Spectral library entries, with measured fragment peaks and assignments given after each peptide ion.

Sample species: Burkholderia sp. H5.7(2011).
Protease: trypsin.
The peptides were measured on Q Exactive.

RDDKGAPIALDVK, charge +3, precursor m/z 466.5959
101.071 4
115.087 5
120.080 4
129.102 62 y1-H2O
130.086 27 y1-NH3
131.081 4
136.076 5
143.117 15
147.113 61 y1
157.133 4 internal IA-CO
159.076 9
175.119 5
183.149 50 internal PI-CO
185.128 5 internal IA
207.982 17
211.144 22 internal PI
218.150 12
228.170 10 y2-H2O
246.181 100 y2
272.135 12 b2
277.637 27 b5-H2O 2+
278.135 5
282.180 14 internal API
299.650 4
300.154 18 internal ALD
303.649 4
303.686 4
306.656 4
308.163 30
322.161 24 b6 2+
356.690 27
361.209 8 y3
370.687 18 b7 2+
378.237 32 y7 2+
387.161 23 b3
387.249 4
395.262 4 internal PIAL
404.189 13
406.209 7
413.231 36
415.759 5
416.261 9
427.228 17 b8 2+
448.750 16
462.750 12 b9 2+
474.292 10 y4
505.292 4
510.291 32 internal PIALD
515.254 14 b4
545.328 41 y5
572.280 16 b5
576.803 28 b11 2+
609.360 4 internal PIALDV
615.321 44 a6
643.314 62 b6
658.415 23 y6
659.403 14
660.409 23
717.368 10
755.467 32 y7
756.458 10
773.492 5
830.511 4
831.503 4
Conf.: 99%

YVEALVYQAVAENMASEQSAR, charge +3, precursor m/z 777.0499
169.097 8
175.120 15 y1
199.181 12
201.088 9
219.149 5
226.119 11
227.176 25
228.134 5
235.145 29 a2
237.123 19
247.144 5
263.140 14 b2
265.119 11
292.129 11
297.156 15
303.656 7
303.693 4
315.129 4 internal AEN
322.140 14
345.216 5
354.175 10
363.165 9 internal YQA
374.245 17
462.239 5 internal VYQA
463.218 5 b4
474.232 5
491.260 21
545.268 5
563.287 5
572.286 4 y5-H2O
576.301 9 b5
590.291 11 y5
675.367 16 b6
677.331 54 y6
733.401 24
748.366 63 y7
802.408 4
819.410 18
820.428 28 b7-H2O
854.405 9
876.434 100
879.403 13 y8
918.996 4
931.470 5
948.492 24 b8-H2O
950.979 4
966.501 9 b8
975.503 30
976.485 11
993.446 20 y9
1022.551 17
1023.037 10
1037.522 9 b9
1044.038 11
1044.556 4
1058.063 4
1058.520 5
1079.536 30
1081.524 5
1103.544 12
1122.478 11 y10
1178.588 12
1193.520 25 y11
1326.659 11
Conf.: 90%

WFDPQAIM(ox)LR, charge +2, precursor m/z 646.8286
101.072 8 Q immonium
102.056 5
104.053 9 M immonium
110.072 6
120.081 36 F immonium
129.102 15
130.065 17
132.081 10
136.076 28
143.118 5
147.113 7
157.134 13
159.092 63 W immonium
170.060 24
171.113 6
173.129 11
175.119 22 y1
185.129 11
185.166 6
201.123 11
207.113 6
208.041 8
215.139 10
226.119 12
234.127 19
261.139 11
288.204 5 y2
289.134 46
297.157 5 internal PQA
306.160 36 a2
317.129 13
329.193 11
334.156 8 b2
344.141 6
386.151 8
390.741 7 y7-CH4SO 2+
414.145 23
414.225 6 y7-NH3 2+
422.739 27 y7 2+
432.156 34
435.237 8 y3
442.280 14
449.183 7 b3
471.253 8 y8-H2O 2+
541.346 20
548.322 13 y4
555.362 9 y5-CH4SO
619.362 25 y5
683.420 6 y6-CH4SO
711.445 6
747.418 13 y6
780.474 100 y7-CH4SO
825.498 8
826.487 5
839.352 5
844.471 86 y7
895.501 36 y8-CH4SO
910.394 7
959.501 32 y8
981.434 9
1001.550 7
1042.571 13 y9-CH4SO
1106.569 10 y9
1127.620 6
Conf.: 99%